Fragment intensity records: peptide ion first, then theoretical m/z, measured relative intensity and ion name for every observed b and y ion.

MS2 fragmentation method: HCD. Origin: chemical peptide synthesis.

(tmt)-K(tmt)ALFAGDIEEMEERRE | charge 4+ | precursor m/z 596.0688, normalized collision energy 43
148.060,0.020 "y1"
230.635,0.230 "y3 2+"
294.218,0.110 "b1 2+"
295.156,0.130 "y4 2+"
304.162,0.060 "y2"
329.736,0.170 "b2 2+"
386.278,0.240 "b3 2+"
425.198,0.140 "y6 2+"
459.812,0.190 "b4 2+"
460.263,0.020 "y3"
489.719,0.090 "y7 2+"
495.331,0.110 "b5 2+"
523.842,0.120 "b6 2+"
581.355,1.000 "b7 2+"
587.428,0.040 "b1"
589.305,0.020 "y4"
610.782,0.130 "y9 2+"
637.897,0.070 "b8 2+"
658.465,0.020 "b2"
668.296,0.030 "y10 2+"
696.807,0.020 "y11 2+"
718.348,0.020 "y5"
732.325,0.030 "y12 2+"
766.940,0.020 "b10 2+"
771.549,0.010 "b3"
805.859,0.030 "y13 2+"
849.388,0.010 "y6"
862.401,0.020 "y14 2+"
897.920,0.020 "y15 2+"
1161.703,0.020 "b7"

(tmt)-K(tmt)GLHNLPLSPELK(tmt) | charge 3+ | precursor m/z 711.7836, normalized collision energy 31
358.231,0.040 "y4 2+"
376.276,0.180 "y1"
379.270,0.020 "b3 2+"
401.747,0.020 "y5 2+"
447.800,0.130 "b4 2+"
489.360,0.070 "y2"
504.821,0.650 "b5 2+"
506.816,0.080 "y7 2+"
561.363,1.000 "b6 2+"
563.358,0.020 "y8 2+"
609.890,0.100 "b7 2+"
618.402,0.040 "y3"
666.432,0.190 "b8 2+"
688.909,0.020 "y10 2+"
709.948,0.160 "b9 2+"
715.455,0.410 "y4"
757.534,0.030 "b3"
802.487,0.210 "y5"
822.995,0.040 "b11 2+"
879.538,0.010 "b12 2+"
894.593,0.030 "b4"
915.571,0.070 "y6"
1008.635,0.070 "b5"
1012.624,0.600 "y7"
1121.719,0.090 "b6"
1125.708,0.060 "y8"
1239.751,0.030 "y9"

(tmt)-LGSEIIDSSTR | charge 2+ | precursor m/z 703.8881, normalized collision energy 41
175.119,0.360 "y1"
276.167,0.070 "y2"
343.254,0.170 "b1"
363.199,0.050 "y3"
400.276,0.090 "b2"
450.231,1.000 "y4"
487.308,0.100 "b3"
565.258,0.060 "y5"
616.350,0.570 "b4"
678.342,0.040 "y6"
729.434,0.340 "b5"
791.426,0.080 "y7"
842.518,0.060 "b6"
920.468,0.020 "y8"
957.545,0.170 "b7"
1007.500,0.030 "y9"
1044.578,0.020 "b8"
1064.522,0.120 "y10"

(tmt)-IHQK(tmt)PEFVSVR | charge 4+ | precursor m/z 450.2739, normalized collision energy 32
175.119,0.120 "y1"
240.660,0.140 "b2 2+"
274.187,0.030 "y2"
304.690,0.390 "b3 2+"
322.548,0.450 "b4 3+"
343.254,0.280 "b1"
354.899,0.020 "b5 3+"
361.219,0.260 "y3"
397.575,0.020 "y8 3+"
397.913,0.170 "b6 3+"
417.229,0.280 "y7 2+"
446.936,0.060 "b7 3+"
460.288,0.250 "y4"
479.959,0.010 "b8 3+"
480.313,0.570 "b2"
483.318,1.000 "b4 2+"
595.858,0.280 "y8 2+"
596.366,0.270 "b6 2+"
607.356,0.480 "y5"
608.372,0.220 "b3"
659.888,0.100 "y9 2+"
669.900,0.050 "b7 2+"
736.399,0.280 "y6"
833.452,0.630 "y7"

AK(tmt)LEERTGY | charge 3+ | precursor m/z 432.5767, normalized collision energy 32
182.081,0.070 "y1"
239.103,0.030 "y2"
340.150,0.020 "y3"
429.302,1.000 "b2"
478.790,0.010 "b6 2+"
496.251,0.110 "y4"
542.386,0.150 "b3"
557.825,0.050 "b8 2+"
612.843,0.150 "y8 2+"
625.294,0.630 "y5"
754.337,0.670 "y6"
867.421,0.270 "y7"

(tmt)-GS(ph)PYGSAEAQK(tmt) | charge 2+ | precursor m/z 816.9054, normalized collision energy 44
287.192,0.810 "b1"
376.276,1.000 "y1"
454.190,0.200 "b2"
504.334,0.320 "y2"
575.371,0.460 "y3"
704.414,0.220 "y4"
775.451,0.130 "y5"
862.483,0.090 "y6"
919.505,0.220 "y7"
1179.621,0.140 "y9"

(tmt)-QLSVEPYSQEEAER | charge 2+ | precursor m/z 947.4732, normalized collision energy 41
175.119,0.550 "y1"
358.229,1.000 "b1"
375.199,0.290 "y3"
471.313,0.300 "b2"
504.241,0.200 "y4"
558.345,0.570 "b3"
633.284,0.040 "y5"
657.413,0.240 "b4"
786.456,0.680 "b5"
848.374,0.100 "y7"
883.509,0.040 "b6"
1046.572,0.050 "b7"
1108.491,0.720 "y9"
1237.533,0.110 "y10"
1336.602,0.080 "y11"
1423.634,0.200 "y12"
1536.718,0.170 "y13"

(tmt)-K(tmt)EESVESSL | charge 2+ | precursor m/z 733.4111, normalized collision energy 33
132.102,0.030 "y1"
219.134,0.120 "y2"
306.166,0.040 "y3"
435.209,0.020 "y4"
466.776,0.200 "b4 2+"
516.310,0.320 "b5 2+"
580.832,1.000 "b6 2+"
587.428,0.030 "b1"
624.348,0.740 "b7 2+"
667.864,0.590 "b8 2+"
716.471,0.030 "b2"
845.513,0.030 "b3"
932.545,0.040 "b4"
1031.614,0.060 "b5"
1160.656,0.070 "b6"
1247.688,0.030 "b7"

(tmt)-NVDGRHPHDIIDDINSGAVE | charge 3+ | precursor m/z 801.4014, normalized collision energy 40
148.060,0.260 "y1"
247.129,0.220 "y2"
344.213,0.160 "b1"
386.219,0.090 "b5 2+"
443.282,0.080 "b2"
454.749,0.100 "b6 2+"
503.275,0.020 "b7 2+"
558.308,0.700 "b3"
571.804,0.170 "b8 2+"
615.330,0.030 "b4"
629.318,1.000 "b9 2+"
685.860,0.210 "b10 2+"
742.402,0.110 "b11 2+"
771.431,0.100 "b5"
799.915,0.220 "b12 2+"
857.429,0.500 "b13 2+"
908.490,0.060 "b6"
913.971,0.030 "b14 2+"

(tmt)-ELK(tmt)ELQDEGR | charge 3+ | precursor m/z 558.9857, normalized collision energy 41
175.119,0.260 "y1"
232.140,0.640 "y2"
359.213,0.270 "b1"
361.183,0.950 "y3"
415.281,0.140 "b3 2+"
472.297,0.120 "b2"
476.210,0.080 "y4"
479.802,0.550 "b4 2+"
536.344,0.270 "b5 2+"
600.374,0.250 "b6 2+"
602.330,0.080 "y8 2+"
604.269,0.080 "y5"
657.887,1.000 "b7 2+"
658.872,0.230 "y9 2+"
717.353,0.180 "y6"
722.408,0.180 "b8 2+"
750.919,0.190 "b9 2+"
846.395,0.100 "y7"
958.597,0.010 "b4"